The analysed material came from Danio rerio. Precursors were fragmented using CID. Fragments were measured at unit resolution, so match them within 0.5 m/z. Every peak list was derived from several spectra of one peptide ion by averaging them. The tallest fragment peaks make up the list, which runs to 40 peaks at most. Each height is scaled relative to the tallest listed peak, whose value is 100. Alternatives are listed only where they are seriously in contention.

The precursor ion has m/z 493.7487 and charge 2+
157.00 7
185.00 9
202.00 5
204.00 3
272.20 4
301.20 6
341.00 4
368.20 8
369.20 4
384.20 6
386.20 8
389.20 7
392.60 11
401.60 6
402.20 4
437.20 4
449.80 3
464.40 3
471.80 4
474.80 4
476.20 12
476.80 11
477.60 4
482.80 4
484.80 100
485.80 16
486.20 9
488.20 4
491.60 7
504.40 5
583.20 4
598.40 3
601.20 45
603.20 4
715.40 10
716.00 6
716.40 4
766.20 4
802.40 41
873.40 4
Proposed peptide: LASNPDGQGK [secure, 99%]
Formula: C40H67N13O16
Share of listed intensity explained: 72%
Bond coverage: 7 of 9
Order taken from the database: G7-Q8, G9-K10
Peak assignments:
  204.00 y2
  389.20 y4
  504.40 y5
  601.20 y6
  301.20 y6++
  715.40 y7
  802.40 y8
  873.40 y9
  437.20 y9++
  185.00 b2
  272.20 b3
  386.20 b4
  598.40 b6
  486.20 y5-H2O
  583.20 y6-H2O
  392.60 y8-H2O++
  368.20 b4-H2O
  766.20 b8-NH3
  157.00 a2
  484.80 precursor-H2O++